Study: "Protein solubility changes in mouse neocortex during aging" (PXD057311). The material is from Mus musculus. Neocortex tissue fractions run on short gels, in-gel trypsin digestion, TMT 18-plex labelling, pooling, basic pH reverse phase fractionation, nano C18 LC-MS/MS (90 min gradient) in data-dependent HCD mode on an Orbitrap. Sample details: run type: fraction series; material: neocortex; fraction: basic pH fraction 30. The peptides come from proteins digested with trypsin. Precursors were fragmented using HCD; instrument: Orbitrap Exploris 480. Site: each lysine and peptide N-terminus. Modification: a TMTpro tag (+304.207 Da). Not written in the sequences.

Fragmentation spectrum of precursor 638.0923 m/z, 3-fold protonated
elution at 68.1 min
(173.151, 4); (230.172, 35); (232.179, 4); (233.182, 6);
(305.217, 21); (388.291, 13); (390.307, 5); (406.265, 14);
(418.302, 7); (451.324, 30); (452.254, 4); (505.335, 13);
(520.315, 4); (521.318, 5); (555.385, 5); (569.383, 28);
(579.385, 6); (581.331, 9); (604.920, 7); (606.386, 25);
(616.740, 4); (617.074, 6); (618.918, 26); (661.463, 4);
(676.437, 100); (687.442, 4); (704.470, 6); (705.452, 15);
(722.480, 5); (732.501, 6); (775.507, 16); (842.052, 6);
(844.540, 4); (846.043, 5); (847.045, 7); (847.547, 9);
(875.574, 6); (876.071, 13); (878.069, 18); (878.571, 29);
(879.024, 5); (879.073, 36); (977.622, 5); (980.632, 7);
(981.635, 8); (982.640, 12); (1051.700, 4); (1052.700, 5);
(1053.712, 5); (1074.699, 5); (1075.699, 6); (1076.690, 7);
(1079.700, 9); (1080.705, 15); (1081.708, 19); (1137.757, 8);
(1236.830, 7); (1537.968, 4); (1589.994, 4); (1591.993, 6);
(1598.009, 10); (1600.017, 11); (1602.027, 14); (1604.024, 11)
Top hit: TVTVKVPQK
Certainty: 99%
Modifications: only the fixed ones; Monoisotopic mass: 1911.2339 Da; Matched intensity: 43%; From protein: Aldehyde dehydrogenase, mitochondrial (Aldh2, P47738); Neutral mass: 1911.255 Da; Order not fixed by the main ion series: none
Fragment assignments: y(1) = 451.324 | y(2) = 579.385 | y(3) = 676.437 | y(4) = 775.507 | y(7) 2+ = 704.470 | b(1) = 406.265 | b(2) = 505.335 | b(3) = 606.386 | b(4) = 705.452 | b(5) = 1137.757 | b(5) 2+ = 569.383 | b(6) = 1236.830 | b(6) 2+ = 618.918 | b(4)-H2O = 687.442 | internal VTVK = 732.501 | intact tag = 305.217